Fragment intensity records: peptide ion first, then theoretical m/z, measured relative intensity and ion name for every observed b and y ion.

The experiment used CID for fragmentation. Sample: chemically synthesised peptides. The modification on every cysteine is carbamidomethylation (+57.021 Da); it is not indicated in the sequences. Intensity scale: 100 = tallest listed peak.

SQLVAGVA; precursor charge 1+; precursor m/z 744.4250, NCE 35
329.182 <2> [b3+]
416.250 <2> [y5+]
428.250 <5> [b4+]
499.287 <9> [b5+]
529.334 <2> [y6+]
556.309 <8> [b6+]
655.377 <100> [b7+]

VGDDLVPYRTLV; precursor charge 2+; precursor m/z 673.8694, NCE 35
387.151 <4> [b4+]
488.319 <2> [y4+]
500.235 <11> [b5+]
538.311 <2> [y9++]
558.788 <3> [b10++]
599.304 <44> [b6+]
615.330 <34> [b11++]
624.335 <1> [y11++]
651.382 <3> [y5+]
748.435 <100> [y6+]
847.504 <13> [y7+]
859.420 <1> [b8+]
960.588 <2> [y8+]
1015.521 <2> [b9+]
1116.568 <1> [b10+]

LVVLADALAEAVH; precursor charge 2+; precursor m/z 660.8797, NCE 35
213.160 <18> [b2+]
255.145 <6> [y2+]
312.228 <27> [b3+]
326.182 <31> [y3+]
425.312 <21> [b4+]
455.225 <82> [y4+]
496.349 <32> [b5+]
505.269 <1> [y10++]
526.262 <100> [y5+]
554.803 <47> [y11++]
604.338 <1> [y12++]
611.376 <19> [b6+]
639.346 <44> [y6+]
682.413 <29> [b7+]
710.383 <24> [y7+]
795.497 <72> [b8+]
825.410 <83> [y8+]
866.535 <77> [b9+]
896.447 <93> [y9+]
995.577 <39> [b10+]
1009.531 <52> [y10+]
1066.614 <14> [b11+]
1108.600 <54> [y11+]
1165.683 <21> [b12+]

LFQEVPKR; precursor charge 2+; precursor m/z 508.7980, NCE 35
175.119 <10> [y1+]
261.160 <5> [b2+]
303.214 <2> [y2+]
378.722 <17> [y6++]
389.218 <6> [b3+]
400.267 <24> [y3+]
421.742 <4> [b7++]
452.256 <18> [y7++]
499.335 <100> [y4+]
518.261 <4> [b4+]
617.329 <5> [b5+]
628.378 <19> [y5+]
756.436 <22> [y6+]
842.477 <3> [b7+]

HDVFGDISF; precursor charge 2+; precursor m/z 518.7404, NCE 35
166.086 <36> [y1+]
253.093 <57> [b2+]
352.162 <5> [b3+]
366.202 <7> [y3+]
392.685 <7> [b7++]
436.201 <100> [b8++]
481.229 <3> [y4+]
499.230 <4> [b4+]
538.251 <3> [y5+]
556.251 <2> [b5+]
671.278 <11> [b6+]
685.319 <5> [y6+]
784.388 <94> [y7+]
871.394 <76> [b8+]

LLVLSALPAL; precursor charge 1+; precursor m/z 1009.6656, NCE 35
326.244 <1> [b3+]
413.276 <15> [y4+]
439.328 <4> [b4+]
484.313 <12> [y5+]
526.360 <11> [b5+]
597.397 <31> [b6+]
684.429 <2> [y7+]
710.481 <22> [b7+]
783.497 <3> [y8+]
807.534 <2> [b8+]
878.571 <100> [b9+]
896.582 <9> [y9+]

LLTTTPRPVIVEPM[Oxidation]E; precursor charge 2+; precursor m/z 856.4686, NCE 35
295.096 <7> [y2+]
328.223 <5> [b3+]
392.149 <71> [y3+]
521.191 <8> [y4+]
530.318 <3> [b5+]
620.260 <5> [y5+]
692.861 <1> [y12++]
709.424 <2> [b13++]
733.344 <5> [y6+]
743.385 <6> [y13++]
783.472 <14> [b7+]
929.465 <4> [y8+]
979.594 <8> [b9+]
1092.678 <24> [b10+]
1182.619 <31> [y10+]
1191.746 <43> [b11+]
1283.666 <4> [y11+]
1320.789 <100> [b12+]
1384.714 <2> [y12+]
1485.762 <2> [y13+]

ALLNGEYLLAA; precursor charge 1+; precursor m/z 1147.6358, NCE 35
598.320 <2> [b6+]
761.383 <12> [b7+]
850.430 <2> [y8+]
874.467 <46> [b8+]
963.515 <2> [y9+]
987.551 <71> [b9+]
1058.588 <100> [b10+]

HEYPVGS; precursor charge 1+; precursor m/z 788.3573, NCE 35
267.109 <14> [b2+]
359.193 <25> [y4+]
430.172 <74> [b3+]
522.256 <100> [y5+]
527.225 <1> [b4+]
626.293 <24> [b5+]
651.298 <2> [y6+]
683.315 <26> [b6+]

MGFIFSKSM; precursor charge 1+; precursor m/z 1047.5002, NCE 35
336.138 <12> [b3+]
365.185 <7> [y3+]
449.222 <9> [b4+]
452.217 <15> [y4+]
596.290 <30> [b5+]
599.286 <24> [y5+]
683.322 <29> [b6+]
712.370 <8> [y6+]
811.417 <52> [b7+]
859.438 <4> [y7+]
898.449 <100> [b8+]
916.460 <11> [y8+]

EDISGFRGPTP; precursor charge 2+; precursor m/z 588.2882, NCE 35
217.118 <3> [y2+]
245.077 <20> [b2+]
314.171 <3> [y3+]
358.161 <19> [b3+]
366.195 <2> [y7++]
371.193 <17> [y4+]
409.711 <19> [y8++]
445.193 <16> [b4+]
466.253 <37> [y9++]
502.214 <9> [b5+]
527.294 <40> [y5+]
530.757 <85> [b10++]
649.283 <11> [b6+]
674.362 <20> [y6+]
731.383 <54> [y7+]
805.384 <25> [b7+]
818.416 <82> [y8+]
862.405 <5> [b8+]
931.500 <10> [y9+]
959.458 <1> [b9+]
1060.506 <100> [b10+]